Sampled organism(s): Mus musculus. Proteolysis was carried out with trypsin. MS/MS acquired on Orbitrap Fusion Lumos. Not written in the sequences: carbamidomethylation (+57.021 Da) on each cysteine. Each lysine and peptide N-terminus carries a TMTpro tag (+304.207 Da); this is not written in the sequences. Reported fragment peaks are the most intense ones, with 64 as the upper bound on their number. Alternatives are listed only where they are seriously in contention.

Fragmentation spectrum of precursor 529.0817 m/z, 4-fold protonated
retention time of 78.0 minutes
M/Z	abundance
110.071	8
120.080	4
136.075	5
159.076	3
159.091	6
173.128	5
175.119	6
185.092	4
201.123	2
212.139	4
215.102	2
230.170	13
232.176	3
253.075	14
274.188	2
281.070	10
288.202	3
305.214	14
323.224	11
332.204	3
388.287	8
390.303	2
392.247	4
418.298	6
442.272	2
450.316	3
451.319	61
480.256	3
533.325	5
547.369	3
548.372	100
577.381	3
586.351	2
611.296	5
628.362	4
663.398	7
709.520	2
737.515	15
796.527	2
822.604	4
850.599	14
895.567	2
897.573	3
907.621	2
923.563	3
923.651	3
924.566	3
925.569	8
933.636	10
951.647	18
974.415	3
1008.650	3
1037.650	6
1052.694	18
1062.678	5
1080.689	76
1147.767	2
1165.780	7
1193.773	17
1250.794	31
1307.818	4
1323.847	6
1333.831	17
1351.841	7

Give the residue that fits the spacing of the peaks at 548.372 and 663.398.
The distance between the peaks is 115.026, which fits the residue mass of aspartate (D), 115.027.

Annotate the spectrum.
internal GT (159.076); internal TV-CO (173.128); internal TV (201.123); internal VD (215.102); whole tag (305.214); y3(2+) (332.204); y1 (451.319); y2 (548.372); y3 (663.398); a1 (709.520); b1 (737.515); a2 (822.604); b2 (850.599); a3 (923.651); b3-H2O (933.636); b3 (951.647); a4 (1052.694); b4-H2O (1062.678); b4 (1080.689); a5 (1165.780); b5 (1193.773); b6 (1250.794); a7 (1323.847); b7-H2O (1333.831); b7 (1351.841)

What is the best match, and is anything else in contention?
KLTELGTVDPK
Match probability: 0.99
Also possible: none found

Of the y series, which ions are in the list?
y1, y2 and y3.

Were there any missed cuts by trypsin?
Missed cleavages: 1; C-terminal to K1.

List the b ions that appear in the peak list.
b1, b2, b3, b4, b5, b6 and b7.

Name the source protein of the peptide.
Ras GTPase-activating-like protein IQGAP1 (Iqgap1, Q9JKF1), residues 1465 to 1475.